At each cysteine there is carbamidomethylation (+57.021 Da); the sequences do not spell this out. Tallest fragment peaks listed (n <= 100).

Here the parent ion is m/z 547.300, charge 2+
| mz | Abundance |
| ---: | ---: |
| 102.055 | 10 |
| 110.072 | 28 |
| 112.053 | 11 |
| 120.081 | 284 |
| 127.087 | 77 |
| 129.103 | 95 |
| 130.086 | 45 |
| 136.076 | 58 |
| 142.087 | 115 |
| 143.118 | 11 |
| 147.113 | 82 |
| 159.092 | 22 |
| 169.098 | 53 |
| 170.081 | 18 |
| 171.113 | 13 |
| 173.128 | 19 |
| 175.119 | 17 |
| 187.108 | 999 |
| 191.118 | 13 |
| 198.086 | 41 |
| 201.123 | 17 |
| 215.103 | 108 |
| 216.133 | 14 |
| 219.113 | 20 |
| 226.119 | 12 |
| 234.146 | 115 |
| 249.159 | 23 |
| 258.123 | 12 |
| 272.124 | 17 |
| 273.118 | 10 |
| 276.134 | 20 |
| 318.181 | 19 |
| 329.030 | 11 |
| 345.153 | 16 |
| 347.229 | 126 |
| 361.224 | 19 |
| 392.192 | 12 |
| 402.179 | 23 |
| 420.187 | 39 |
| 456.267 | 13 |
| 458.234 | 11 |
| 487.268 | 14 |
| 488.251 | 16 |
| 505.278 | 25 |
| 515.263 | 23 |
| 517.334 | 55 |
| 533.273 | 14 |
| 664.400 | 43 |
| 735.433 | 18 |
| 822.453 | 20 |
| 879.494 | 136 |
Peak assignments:
mz,ion
147.113,y1
234.146,y2
347.229,y3
517.334,y5
664.400,y6
735.433,y7
879.494,y9
215.103,b2
272.124,b3
129.103,y1-H2O
130.086,y1-NH3
216.133,y2-H2O
187.108,a2
143.118,internal GI-CO
171.113,internal GI
173.128,internal LS-CO
191.118,internal AF-CO
201.123,internal LS
219.113,internal AF
276.134,internal AFG
318.181,internal FGI
120.081,imm F
Proposed peptides:
1. DVGSAFGILSK [99%]
Formula: C49H80N12O16
Protein: phenylalanine--tRNA ligase (pheS, S5ZYM0)
Protein positions: 111-121
Observed mass: 1092.585 Da
Residues whose order the peaks leave open: D1-V2, G7-I8

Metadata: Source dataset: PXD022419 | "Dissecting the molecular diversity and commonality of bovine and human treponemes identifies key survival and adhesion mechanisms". The sample: organism: Treponema pedis; material: cell pellet. Protein digestion was performed with trypsin. Spectra from Q Exactive.